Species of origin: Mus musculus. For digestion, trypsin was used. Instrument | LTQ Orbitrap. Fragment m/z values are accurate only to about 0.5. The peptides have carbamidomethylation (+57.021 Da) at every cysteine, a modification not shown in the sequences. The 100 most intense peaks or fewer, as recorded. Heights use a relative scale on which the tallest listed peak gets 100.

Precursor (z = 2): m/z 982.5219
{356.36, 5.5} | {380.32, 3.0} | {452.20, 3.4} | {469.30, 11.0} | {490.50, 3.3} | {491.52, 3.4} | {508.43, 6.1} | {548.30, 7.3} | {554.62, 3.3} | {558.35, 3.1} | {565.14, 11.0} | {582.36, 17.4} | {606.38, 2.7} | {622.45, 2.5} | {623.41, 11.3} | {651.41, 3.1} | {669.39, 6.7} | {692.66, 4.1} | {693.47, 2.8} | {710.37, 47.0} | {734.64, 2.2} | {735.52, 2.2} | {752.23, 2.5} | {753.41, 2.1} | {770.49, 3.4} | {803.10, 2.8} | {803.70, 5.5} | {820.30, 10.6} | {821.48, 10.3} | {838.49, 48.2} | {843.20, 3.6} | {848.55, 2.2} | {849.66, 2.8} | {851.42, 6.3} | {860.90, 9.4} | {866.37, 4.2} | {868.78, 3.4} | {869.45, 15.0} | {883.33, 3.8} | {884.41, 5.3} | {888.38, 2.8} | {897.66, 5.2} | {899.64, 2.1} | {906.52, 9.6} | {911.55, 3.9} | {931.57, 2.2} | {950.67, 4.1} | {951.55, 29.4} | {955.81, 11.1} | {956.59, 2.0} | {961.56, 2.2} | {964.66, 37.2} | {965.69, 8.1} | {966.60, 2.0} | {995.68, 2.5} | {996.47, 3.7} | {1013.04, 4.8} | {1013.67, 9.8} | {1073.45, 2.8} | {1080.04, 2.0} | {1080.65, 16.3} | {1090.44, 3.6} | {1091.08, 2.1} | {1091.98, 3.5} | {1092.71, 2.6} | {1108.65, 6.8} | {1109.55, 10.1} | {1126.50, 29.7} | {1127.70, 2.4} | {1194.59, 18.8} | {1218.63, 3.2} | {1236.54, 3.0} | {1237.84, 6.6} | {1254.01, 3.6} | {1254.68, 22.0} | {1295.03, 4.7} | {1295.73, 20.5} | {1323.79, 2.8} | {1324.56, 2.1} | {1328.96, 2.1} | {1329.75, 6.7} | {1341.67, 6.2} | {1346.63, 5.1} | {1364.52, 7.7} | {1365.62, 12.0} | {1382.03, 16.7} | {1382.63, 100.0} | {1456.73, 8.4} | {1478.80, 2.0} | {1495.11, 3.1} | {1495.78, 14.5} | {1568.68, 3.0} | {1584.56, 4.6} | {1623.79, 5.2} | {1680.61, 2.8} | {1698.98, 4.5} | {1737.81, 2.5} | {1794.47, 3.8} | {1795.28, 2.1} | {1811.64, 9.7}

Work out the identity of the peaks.
380.32: y3
508.43: y4
623.41: y5
710.37: y6
838.49: y7
951.55: y8
1080.65: y9
1194.59: y10
1295.73: y11
1382.63: y12
1495.78: y13
1623.79: y14
1737.81: y15
869.45: y15++
469.30: b4
582.36: b5
669.39: b6
770.49: b7
884.41: b8
1013.67: b9
1126.50: b10
1254.68: b11
1341.67: b12
1456.73: b13
1698.98: b15
606.38: y5-NH3
1365.62: y12-NH3
1478.80: y13-NH3
452.20: b4-NH3
651.41: b6-H2O
996.47: b9-NH3
1108.65: b10-H2O
1109.55: b10-NH3
1323.79: b12-H2O

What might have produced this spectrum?
IINQISTNEIQSDQNLK(+6)
P(correct): 99%

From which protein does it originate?
Angiopoietin-related protein 2 (Angptl2, Q9R045), residues 233 to 249.

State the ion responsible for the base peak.
That peak, m/z 1382.63, is y12: the last 12 residues (STNEIQSDQNLK), charge 1+.